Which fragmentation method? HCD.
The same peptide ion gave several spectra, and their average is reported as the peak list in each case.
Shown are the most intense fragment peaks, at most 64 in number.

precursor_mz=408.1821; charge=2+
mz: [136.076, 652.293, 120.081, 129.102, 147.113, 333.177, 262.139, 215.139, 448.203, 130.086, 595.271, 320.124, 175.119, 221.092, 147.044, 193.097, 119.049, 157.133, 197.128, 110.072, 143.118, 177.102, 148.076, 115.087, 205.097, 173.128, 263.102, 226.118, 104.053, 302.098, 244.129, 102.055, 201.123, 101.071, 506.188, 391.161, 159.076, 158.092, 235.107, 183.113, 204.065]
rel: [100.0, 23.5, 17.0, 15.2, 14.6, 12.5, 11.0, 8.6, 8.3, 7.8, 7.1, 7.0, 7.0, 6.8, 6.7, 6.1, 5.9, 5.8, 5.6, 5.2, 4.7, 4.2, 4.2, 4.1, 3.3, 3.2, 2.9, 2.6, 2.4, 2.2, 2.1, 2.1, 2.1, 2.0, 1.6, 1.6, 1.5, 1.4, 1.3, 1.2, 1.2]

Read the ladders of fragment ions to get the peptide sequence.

The neutral mass of the precursor (m/z 408.1821, 2+) is 814.350 Da.

From a start of water plus a proton (19.018), the y ions read from the C-terminal end:
y1 147.113: +128.095 = K
y2 262.139: +115.026 = D
y3 333.177: +71.038 = A
y4 448.203: +115.026 = D
y5 595.271: +147.068 = F
y6 652.293: +57.022 = G
From the final y ion to the full peptide (MH+): 163.06 = Y

The assignment is YGFDADK, and calculation gives its mass as 814.350 Da.

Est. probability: 99%
Interpreted peaks: 120.081 [F immonium], 129.102 [y1-H2O], 130.086 [y1-NH3], 136.076 [Y immonium], 147.113 [y1], 177.102 [int. GF-CO], 193.097 [a2], 205.097 [int. GF], 221.092 [b2], 235.107 [int. FD-CO], 244.129 [y2-H2O], 262.139 [y2], 263.102 [int. FD], 302.098 [int. DAD], 320.124 [int. GFD], 333.177 [y3], 391.161 [int. GFDA], 448.203 [y4], 595.271 [y5], 652.293 [y6]